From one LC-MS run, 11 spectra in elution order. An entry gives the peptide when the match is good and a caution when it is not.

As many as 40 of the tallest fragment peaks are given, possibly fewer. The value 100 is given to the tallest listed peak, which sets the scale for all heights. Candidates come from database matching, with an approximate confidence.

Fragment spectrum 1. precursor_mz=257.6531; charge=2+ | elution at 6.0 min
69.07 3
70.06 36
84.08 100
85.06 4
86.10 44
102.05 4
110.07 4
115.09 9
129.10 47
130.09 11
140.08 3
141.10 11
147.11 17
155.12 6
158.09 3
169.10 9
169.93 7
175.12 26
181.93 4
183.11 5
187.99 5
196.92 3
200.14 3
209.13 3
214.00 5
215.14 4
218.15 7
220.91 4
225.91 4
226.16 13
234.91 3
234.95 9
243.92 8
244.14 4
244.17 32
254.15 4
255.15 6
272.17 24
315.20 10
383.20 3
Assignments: -
Leading candidate: no peptide assigned

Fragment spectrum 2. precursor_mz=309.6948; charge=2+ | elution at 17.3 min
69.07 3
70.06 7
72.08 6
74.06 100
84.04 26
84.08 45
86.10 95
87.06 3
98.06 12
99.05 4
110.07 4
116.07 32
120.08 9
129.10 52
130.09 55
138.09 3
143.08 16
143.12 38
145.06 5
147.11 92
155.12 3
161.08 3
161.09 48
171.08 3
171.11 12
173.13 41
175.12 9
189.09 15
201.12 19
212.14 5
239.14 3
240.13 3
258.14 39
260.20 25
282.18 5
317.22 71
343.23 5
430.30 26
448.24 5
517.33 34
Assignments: -
Leading candidate: no peptide assigned

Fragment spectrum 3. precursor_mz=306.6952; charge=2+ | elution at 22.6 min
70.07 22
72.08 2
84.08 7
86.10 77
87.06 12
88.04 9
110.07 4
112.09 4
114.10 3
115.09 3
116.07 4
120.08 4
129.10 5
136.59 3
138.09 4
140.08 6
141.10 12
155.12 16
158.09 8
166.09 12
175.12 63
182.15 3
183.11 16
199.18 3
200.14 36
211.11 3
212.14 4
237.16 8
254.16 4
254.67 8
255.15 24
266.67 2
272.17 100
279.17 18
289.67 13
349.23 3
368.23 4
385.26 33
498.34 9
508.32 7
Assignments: -
Leading candidate: unknown

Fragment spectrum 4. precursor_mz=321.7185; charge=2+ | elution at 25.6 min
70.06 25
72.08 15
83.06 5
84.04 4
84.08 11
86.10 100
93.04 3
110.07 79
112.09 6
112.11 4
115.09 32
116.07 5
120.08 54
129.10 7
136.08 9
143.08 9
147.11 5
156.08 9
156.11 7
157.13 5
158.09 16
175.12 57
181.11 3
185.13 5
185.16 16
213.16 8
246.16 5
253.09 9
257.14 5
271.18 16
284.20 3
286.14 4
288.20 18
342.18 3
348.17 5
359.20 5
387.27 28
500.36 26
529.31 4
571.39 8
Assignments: -
Leading candidate: no peptide assigned

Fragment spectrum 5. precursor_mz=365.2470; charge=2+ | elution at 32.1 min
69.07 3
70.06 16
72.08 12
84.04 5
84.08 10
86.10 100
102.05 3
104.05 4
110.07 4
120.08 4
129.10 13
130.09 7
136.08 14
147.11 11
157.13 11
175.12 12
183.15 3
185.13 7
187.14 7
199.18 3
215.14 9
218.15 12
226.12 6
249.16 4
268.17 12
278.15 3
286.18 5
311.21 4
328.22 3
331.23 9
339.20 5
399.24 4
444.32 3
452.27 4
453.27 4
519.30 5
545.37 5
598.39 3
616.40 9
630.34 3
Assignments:
ion	m/z
y1 +K	147.11
y2 +A	218.15
y3 +L	331.23
y4 +L	444.32
y5 +T	545.37
y6 +A	616.40
b2 +IA	185.13
b3 +T	286.18
y1-H2O	129.10
y1-NH3	130.09
y6-H2O	598.39
b3-H2O	268.17
a2	157.13
internal TL-CO	187.14
internal TL	215.14
internal TLL	328.22
Imm-K-NH3	84.08
Imm-L/I	86.10
Leading candidate: IATLLAK 95%

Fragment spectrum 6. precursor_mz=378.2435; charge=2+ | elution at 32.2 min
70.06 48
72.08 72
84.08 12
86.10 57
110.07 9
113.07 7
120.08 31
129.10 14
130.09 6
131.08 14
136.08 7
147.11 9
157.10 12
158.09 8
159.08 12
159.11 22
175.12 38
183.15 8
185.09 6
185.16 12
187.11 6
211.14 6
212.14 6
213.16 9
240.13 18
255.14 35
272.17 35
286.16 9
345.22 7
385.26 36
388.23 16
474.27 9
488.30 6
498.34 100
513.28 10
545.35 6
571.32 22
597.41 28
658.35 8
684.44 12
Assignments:
ion	m/z
y1 +R	175.12
y2 +P	272.17
y3 +I	385.26
y4 +L	498.34
y5 +V	597.41
y6 +S	684.44
b2 +AS	159.08
y1-NH3	158.09
y2-NH3	255.14
b3-H2O	240.13
a2	131.08
internal SV-CO	159.11
internal IP-CO	183.15
internal VL-CO	185.16
internal SV	187.11
internal IP	211.14
internal VL	213.16
Imm-P	70.06
Imm-V	72.08
Imm-L/I	86.10
Leading candidate: ASVLIPR 98%

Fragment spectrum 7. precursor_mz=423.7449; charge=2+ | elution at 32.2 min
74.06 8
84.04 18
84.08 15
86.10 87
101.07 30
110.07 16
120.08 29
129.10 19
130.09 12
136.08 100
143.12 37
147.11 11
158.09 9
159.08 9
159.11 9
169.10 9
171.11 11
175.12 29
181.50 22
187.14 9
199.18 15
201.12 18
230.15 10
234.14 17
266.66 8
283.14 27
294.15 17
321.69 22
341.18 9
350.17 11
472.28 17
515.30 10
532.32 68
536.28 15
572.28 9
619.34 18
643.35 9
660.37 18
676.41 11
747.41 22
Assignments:
ion	m/z
y1 +R	175.12
y4 +PLF	532.32
y4++	266.66
y5 +Q	660.37
y6 +S	747.41
y1-NH3	158.09
y4-NH3	515.30
y5-NH3	643.35
b2-H2O	169.10
a2	159.11
Imm-Q-NH3	84.04
Imm-L/I	86.10
Imm-Q	101.07
Imm-F	120.08
Leading candidate: VSQPLFR 85% or anything else 15%

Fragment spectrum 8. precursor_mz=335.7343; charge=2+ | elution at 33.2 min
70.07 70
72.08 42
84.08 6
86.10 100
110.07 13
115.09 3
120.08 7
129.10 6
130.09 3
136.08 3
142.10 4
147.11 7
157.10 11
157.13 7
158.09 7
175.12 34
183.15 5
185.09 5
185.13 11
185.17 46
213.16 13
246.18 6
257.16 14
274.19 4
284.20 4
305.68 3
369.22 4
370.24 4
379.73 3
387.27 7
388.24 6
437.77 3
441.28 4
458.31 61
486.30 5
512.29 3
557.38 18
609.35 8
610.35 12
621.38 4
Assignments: -
Leading candidate: unknown

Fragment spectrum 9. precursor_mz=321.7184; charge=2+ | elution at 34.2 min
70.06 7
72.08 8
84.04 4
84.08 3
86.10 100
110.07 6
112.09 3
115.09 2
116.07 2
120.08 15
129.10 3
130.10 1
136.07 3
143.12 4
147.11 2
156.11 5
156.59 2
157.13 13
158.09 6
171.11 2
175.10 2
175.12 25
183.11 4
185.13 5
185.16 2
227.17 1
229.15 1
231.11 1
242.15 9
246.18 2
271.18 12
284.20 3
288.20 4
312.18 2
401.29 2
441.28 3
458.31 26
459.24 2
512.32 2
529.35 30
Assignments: -
Leading candidate: unknown

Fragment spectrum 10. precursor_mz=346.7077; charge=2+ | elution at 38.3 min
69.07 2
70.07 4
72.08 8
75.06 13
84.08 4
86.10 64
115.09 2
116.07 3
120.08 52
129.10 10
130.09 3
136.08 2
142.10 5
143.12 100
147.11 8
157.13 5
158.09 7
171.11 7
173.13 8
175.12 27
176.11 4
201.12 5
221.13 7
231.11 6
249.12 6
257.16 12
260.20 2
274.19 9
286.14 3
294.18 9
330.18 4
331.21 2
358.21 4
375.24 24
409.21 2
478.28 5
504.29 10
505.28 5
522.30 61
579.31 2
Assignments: -
Leading candidate: not identified

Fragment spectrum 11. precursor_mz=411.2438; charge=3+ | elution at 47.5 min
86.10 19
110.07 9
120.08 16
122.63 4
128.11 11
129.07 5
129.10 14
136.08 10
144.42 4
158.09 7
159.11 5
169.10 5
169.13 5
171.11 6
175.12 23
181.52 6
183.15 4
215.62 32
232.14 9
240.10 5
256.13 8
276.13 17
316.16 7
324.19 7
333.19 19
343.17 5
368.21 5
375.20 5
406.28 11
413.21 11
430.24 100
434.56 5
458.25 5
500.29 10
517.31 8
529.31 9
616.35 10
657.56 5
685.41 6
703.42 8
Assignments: -
Leading candidate: unassigned

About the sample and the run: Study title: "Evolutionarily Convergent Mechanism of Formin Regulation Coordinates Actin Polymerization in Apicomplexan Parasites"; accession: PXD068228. The sample material stems from Toxoplasma gondii ME49. Sample details: strain: ME49; extract: in-gel tryptic digest. Enzymatic digestion was performed using trypsin. Which instrument? Orbitrap Eclipse.